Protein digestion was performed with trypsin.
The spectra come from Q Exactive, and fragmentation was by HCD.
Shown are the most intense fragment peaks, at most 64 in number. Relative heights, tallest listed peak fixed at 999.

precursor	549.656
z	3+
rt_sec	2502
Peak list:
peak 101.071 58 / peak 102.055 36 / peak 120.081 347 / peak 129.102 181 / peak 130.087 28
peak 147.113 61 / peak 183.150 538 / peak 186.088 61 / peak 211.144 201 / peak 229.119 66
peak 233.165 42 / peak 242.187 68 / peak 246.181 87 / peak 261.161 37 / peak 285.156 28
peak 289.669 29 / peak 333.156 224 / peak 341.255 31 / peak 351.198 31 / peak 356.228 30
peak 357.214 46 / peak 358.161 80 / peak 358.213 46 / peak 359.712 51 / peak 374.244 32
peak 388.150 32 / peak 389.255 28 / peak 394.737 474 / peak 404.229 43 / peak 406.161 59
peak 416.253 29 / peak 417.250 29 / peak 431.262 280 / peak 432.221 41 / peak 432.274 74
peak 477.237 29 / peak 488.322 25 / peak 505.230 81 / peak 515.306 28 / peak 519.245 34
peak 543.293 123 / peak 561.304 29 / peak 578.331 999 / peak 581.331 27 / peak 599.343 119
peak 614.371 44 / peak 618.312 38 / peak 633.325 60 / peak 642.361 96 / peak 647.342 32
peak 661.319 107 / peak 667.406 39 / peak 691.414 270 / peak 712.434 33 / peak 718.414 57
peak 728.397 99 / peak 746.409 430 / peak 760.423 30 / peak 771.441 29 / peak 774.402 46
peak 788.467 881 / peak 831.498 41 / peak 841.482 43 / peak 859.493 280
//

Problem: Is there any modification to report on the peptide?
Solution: No, nothing to report.

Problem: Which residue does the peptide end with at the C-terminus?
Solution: K (lysine).

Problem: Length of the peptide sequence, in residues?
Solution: A total of 14 residues.

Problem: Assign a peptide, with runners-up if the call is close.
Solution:
#1 LKVEEFLPIFGQVK - almost certain, 99%

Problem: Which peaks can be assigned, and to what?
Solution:
101.071  immonium Q
102.055  immonium E
120.081  immonium F
129.102  y1-18
130.087  y1-17
147.113  y1
183.150  LP-28 internal
186.088  GQ internal
211.144  LP internal
229.119  VE internal
233.165  FL-28 internal
242.187  b2
246.181  y2
261.161  FL internal
285.156  GQV internal
289.669  y5^2
333.156  FGQ internal
341.255  b3
356.228  y3-18
357.214  y3-17
358.161  VEE internal
358.213  FLP internal
374.244  y3
388.150  EEF-18 internal
394.737  y7^2
406.161  EEF internal
431.262  y4
432.221  FGQV internal
505.230  VEEF internal
519.245  EEFL internal
543.293  PIFGQ internal
561.304  y5-17
578.331  y5
581.331  b5-18
599.343  b5
642.361  PIFGQV internal
691.414  y6
718.414  a6
728.397  b6-18
746.409  b6
771.441  y7-17
788.467  y7
831.498  a7
841.482  b7-18
859.493  b7

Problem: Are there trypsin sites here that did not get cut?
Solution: The chain stayed uncut after K2, which makes 1.

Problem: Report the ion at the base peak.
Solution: The peak at m/z 578.331 is assigned to y5, which represents the last 5 residues (FGQVK), charge 1+.

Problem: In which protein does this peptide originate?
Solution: Myosin light chain alkali (G8XWV3), residues 63 to 76.

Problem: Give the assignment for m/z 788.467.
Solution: m/z 788.467 corresponds to y7, i.e. the last 7 residues (PIFGQVK), charge 1+.